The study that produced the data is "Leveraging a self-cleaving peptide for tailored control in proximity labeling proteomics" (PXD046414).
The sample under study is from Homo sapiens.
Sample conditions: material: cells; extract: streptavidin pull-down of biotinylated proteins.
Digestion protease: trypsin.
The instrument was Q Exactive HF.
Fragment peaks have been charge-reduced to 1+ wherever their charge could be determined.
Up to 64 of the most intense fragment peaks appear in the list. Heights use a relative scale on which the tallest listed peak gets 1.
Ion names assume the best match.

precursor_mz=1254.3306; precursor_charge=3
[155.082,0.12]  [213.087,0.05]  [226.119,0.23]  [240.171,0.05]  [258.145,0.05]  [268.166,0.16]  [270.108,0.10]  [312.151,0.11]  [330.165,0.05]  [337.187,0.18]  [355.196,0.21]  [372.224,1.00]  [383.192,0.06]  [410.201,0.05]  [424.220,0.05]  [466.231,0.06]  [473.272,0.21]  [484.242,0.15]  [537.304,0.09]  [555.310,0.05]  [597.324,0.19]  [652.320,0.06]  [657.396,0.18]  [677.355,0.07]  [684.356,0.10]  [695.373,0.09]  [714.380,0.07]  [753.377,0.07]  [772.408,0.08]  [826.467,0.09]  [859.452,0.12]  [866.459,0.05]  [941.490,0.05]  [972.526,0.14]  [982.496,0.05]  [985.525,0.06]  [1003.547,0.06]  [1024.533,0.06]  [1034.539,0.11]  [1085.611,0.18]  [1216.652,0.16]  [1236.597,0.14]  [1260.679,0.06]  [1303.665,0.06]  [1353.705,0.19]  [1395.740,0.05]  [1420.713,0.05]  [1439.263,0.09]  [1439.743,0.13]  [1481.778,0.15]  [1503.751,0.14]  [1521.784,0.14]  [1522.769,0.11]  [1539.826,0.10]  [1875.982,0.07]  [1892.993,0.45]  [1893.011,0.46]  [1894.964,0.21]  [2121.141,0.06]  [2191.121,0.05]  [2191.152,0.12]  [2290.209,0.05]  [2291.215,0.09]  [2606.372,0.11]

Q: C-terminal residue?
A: Lysine, i.e. K.

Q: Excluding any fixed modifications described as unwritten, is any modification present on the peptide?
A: The answer is no.

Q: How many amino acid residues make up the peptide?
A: Residues: 36.

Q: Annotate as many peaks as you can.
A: 372.224: y3 +PQK, 473.272: y4 +T, 657.396: y6 +AL, 772.408: y7 +D, 859.452: y8 +S, 972.526: y9 +L, 1085.611: y10 +L, 1216.652: y11 +M, 1353.705: y12 +H, 677.355: y12(2+), 1481.778: y13 +Q, 1892.993: y17, 1003.547: y18(2+) +L, 2191.152: y20 +AN, 2290.209: y21 +V, 2606.372: y24 +STQ, 1303.665: y24(2+), 1395.740: y26(2+) +AL, 1439.263: y27(2+) +S, 330.165: b3 +LTD, 484.242: b5 +PG, 597.324: b6 +L, 684.356: b7 +S, 258.145: y2-17, 355.196: y3-17, 1875.982: y17-17, 312.151: b3-18, 466.231: b5-18, 753.377: b8-18, 866.459: b9-18, 1024.533: b11-18, 155.082: internal-PG, 213.087: internal-DP, 226.119: internal-PQ, 268.166: internal-PGL, 270.108: internal-DPG, 383.192: internal-DPGL, 555.310: internal-PGLSSL, 2291.215: y21+i

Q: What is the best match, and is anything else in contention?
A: LTDPGLSSLSALSTQVANLPNTVQHMLLSDALTPQK
P(correct): 0.99

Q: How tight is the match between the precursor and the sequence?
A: The theoretical value, m/z 1254.3312, yields a relative error of -0.5 ppm.